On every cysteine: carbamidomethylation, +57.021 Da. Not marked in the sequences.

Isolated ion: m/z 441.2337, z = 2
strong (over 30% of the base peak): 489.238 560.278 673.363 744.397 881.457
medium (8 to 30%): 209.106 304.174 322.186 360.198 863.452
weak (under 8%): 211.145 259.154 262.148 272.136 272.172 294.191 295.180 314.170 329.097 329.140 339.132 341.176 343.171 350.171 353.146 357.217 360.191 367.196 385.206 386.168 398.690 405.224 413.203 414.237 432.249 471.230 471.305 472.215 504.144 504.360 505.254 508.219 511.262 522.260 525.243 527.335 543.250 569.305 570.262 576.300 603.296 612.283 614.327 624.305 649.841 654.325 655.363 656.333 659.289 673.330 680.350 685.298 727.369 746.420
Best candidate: HALAEAGGR (very high)
Modified residues: none; Elemental formula: C36H60N14O12; Calculated monoisotopic mass: 880.4515 Da; Mass error: +1.5 ppm; Matched intensity: 71%; Bond coverage: 5 of 8; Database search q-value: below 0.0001; From protein: histidine kinase (narX, A0A0H3CCY4); Position in protein: 166-174; Organism: Caulobacter vibrioides; Neutral mass: 880.453 Da
Peak identities: 209.106 [b2] | 272.136 [y3-NH3] | 294.191 [a3] | 304.174 [b3-H2O] | 314.170 [LAE internal] | 322.186 [b3] | 343.171 [y4-NH3] | 360.198 [y4] | 385.206 [ALAE internal] | 471.230 [y5-H2O] | 472.215 [y5-NH3] | 489.238 [y5] | 522.260 [b5] | 543.250 [y6-NH3] | 560.278 [y6] | 656.333 [y7-NH3] | 673.363 [y7] | 727.369 [y8-NH3] | 744.397 [y8] | 881.457 [precursor]

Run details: The material is from Caulobacter vibrioides NA1000. Recorded for this sample: strain: NA1000; material: whole cells. The proteins were cleaved with trypsin. Data acquired on timsTOF Pro.